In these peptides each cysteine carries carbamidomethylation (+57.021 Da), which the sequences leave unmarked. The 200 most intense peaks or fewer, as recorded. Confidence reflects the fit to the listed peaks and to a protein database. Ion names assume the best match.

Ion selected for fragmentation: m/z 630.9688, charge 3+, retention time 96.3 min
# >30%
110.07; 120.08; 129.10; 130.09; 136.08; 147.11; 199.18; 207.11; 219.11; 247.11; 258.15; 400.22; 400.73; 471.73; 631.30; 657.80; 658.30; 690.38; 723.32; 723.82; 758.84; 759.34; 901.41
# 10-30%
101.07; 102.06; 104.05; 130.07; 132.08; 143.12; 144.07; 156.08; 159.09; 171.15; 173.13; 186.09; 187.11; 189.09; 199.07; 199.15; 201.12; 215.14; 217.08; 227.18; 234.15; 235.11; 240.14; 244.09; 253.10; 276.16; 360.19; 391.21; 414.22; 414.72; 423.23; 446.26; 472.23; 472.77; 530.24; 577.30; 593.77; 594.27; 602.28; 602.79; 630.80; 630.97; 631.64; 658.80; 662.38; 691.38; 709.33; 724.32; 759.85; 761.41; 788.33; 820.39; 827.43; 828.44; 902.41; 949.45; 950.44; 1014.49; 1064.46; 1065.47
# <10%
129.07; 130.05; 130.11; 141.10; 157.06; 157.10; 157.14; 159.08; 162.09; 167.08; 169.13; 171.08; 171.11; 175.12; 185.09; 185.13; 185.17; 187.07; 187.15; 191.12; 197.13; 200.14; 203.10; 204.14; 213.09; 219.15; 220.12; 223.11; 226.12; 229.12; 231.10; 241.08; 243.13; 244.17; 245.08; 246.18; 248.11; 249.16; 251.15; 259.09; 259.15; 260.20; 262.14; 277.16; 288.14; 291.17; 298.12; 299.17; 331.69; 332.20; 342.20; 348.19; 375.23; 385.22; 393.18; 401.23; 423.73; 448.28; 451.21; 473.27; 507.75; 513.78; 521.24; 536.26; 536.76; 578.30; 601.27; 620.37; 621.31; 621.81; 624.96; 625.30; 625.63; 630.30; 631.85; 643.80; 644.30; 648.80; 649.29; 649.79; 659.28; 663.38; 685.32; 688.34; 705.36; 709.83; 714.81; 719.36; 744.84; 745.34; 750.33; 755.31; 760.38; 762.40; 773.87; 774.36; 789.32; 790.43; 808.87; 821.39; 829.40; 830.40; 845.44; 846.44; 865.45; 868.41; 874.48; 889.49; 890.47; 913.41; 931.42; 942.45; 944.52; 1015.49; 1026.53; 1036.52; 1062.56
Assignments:
mz,ion
147.11,y1
276.16,y2
375.23,y3
446.26,y4
705.36,y6
820.39,y7
1064.46,y9
601.27,y10^2+
235.11,b2
391.21,b3
577.30,b4
690.38,b5
827.43,b6
414.22,b6^2+
471.73,b7^2+
536.26,b8^2+
593.77,b9^2+
657.80,b10^2+
723.32,b11^2+
758.84,b12^2+
129.10,y1-18
130.09,y1-17
258.15,y2-18
688.34,y6-17
931.42,y8-18
648.80,b10-18^2+
714.81,b11-17^2+
750.33,b12-17^2+
207.11,a2
662.38,a5
624.96,precursor-18^3+
625.30,precursor-17^3+
630.97,precursor^3+
143.12,internal AV-28
171.11,internal AV
201.12,internal VE-28
217.08,internal N[Deamidated]E-28
229.12,internal VE
244.09,internal DQ
245.08,internal N[Deamidated]E
251.15,internal LH
253.10,internal HN[Deamidated]
101.07,Q immonium
102.06,E immonium
104.05,M immonium
110.07,H immonium
120.08,F immonium
159.09,W immonium
259.15,y2-18 isotope
277.16,y2 isotope
414.72,b6^2+ isotope
472.23,b7^2+ isotope
536.76,b8^2+ isotope
578.30,b4 isotope
594.27,b9^2+ isotope
625.63,precursor-17^3+ isotope
649.29,b10-18^2+ isotope
649.79,b10-18^2+ 2nd isotope
658.30,b10^2+ isotope
658.80,b10^2+ 2nd isotope
691.38,b5 isotope
723.82,b11^2+ isotope
724.32,b11^2+ 2nd isotope
759.34,b12^2+ isotope
821.39,y7 isotope
828.44,b6 isotope
1065.47,y9 isotope
Peptide matches:
- SFRWLHN[Deamidated]EDQMAVEK	99%
Molecular formula: C83H123N23O26S
Matched intensity: 50%
Taxon: Homo sapiens
Order not shown by the fragments: S1-F2

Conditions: The sample was taken from Homo sapiens. Sample conditions: method: Q Exactive, LC-MS/MS. The sample was digested using trypsin. The spectra were recorded with HCD fragmentation.